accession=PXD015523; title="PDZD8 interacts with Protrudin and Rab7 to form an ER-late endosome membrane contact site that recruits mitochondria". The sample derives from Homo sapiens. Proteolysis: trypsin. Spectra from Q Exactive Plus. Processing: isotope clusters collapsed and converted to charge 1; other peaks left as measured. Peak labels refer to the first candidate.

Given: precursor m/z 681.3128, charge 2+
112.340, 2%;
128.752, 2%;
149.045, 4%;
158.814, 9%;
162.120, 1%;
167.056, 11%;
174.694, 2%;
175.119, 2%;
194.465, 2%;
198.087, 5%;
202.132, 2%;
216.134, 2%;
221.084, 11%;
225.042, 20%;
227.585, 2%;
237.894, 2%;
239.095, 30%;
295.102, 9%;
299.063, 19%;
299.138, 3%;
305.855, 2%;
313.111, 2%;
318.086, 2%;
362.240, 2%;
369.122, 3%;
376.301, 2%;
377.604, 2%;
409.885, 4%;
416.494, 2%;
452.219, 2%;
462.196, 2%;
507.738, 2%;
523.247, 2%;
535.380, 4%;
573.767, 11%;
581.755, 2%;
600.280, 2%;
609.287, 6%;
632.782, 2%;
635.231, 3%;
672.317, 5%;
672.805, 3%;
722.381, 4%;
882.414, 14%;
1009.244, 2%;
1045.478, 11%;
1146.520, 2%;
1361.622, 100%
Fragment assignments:
  1361.622 parent
  882.414 y(7)
  573.767 y(9)++
  1045.478 y(8)
  609.287 y(10)++
  198.087 b(3)-H2O
  672.317 parent-H2O++
  722.381 y(6)
  672.805 parent-NH3++
  299.138 b(4)-H2O
  1146.520 y(9)
  362.240 y(3)
  523.247 y(8)++
  462.196 b(5)-H2O
  600.280 y(10)-H2O++
ID: GSATYC[Carbamidomethyl]TVC[Carbamidomethyl]SKK
Est. probability: 0.99
Close rivals: none
Modifications: carbamidomethylation on C6 and carbamidomethylation on C9
Chemical formula: C55H92N16O20S2
Calculated monoisotopic mass: 1360.6115 Da
Error: -0.3 ppm
Backbone bonds with an ion: 6 of 11
Source protein: Cytoplasmic 60S subunit biogenesis factor ZNF622 (ZNF622, Q969S3)
Organism: Homo sapiens
Measured neutral mass: 1360.611 Da
Residues whose order the peaks leave open: G1-S2, T7-C9, S10-K12